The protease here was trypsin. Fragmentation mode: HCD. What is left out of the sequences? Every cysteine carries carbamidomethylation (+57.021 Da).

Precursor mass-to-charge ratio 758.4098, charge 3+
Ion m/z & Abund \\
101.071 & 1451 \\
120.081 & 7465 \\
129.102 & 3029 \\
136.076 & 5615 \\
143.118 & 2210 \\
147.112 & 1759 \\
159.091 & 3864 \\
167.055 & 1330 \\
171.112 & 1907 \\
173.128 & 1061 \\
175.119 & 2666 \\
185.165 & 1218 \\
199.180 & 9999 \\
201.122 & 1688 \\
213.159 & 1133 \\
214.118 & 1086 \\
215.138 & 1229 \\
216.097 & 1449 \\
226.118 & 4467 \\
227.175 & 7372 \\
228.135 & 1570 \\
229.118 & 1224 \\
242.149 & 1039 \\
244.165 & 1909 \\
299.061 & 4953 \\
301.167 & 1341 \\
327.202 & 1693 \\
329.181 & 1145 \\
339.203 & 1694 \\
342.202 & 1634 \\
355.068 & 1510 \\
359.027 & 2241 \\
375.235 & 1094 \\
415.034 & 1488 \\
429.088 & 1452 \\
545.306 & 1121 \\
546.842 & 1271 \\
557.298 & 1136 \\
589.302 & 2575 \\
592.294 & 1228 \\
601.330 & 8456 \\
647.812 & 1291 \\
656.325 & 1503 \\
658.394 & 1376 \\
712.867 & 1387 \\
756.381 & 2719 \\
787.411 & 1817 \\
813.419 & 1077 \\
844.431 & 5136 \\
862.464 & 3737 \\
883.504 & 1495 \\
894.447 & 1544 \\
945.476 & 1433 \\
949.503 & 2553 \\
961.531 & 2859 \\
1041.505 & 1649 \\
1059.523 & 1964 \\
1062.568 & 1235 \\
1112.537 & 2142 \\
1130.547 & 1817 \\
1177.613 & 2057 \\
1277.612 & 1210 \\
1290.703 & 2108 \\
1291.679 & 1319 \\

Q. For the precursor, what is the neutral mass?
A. Neutral mass = 3 × (m/z − 1.00728) = 2272.208 Da.

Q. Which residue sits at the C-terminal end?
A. Arginine, R.

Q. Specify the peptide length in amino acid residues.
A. Length: 21 residues.

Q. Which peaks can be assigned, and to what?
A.
  101.071 imm(Q)
  120.081 imm(F)
  143.118 internal LG-CO
  159.091 imm(W)
  171.112 internal LG
  173.128 internal SI-CO
  175.119 y1+
  199.180 a2+
  201.122 internal SI
  214.118 internal GGV
  216.097 internal NT
  226.118 internal PQ
  227.175 b2+
  228.135 internal LGG
  242.149 internal QI
  301.167 y5++
  327.202 internal LGGV
  339.203 internal PQI
  375.235 y3+
  601.330 y5+
  658.394 b7+
  787.411 y6+
  844.431 y7+
  883.504 b9+
  945.476 y8+
  1041.505 y9-H2O+
  1059.523 y9+
  1112.537 y10-H2O+
  1130.547 y10+
  1277.612 y11+

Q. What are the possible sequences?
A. LLGGVFAPQIFANTGWPESIR
Est. probability: 0.99
Other contenders: nothing close

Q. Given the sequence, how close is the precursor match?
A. The m/z calculates to 758.4074, so the error is +3.1 ppm.

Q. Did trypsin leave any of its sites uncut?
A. None present.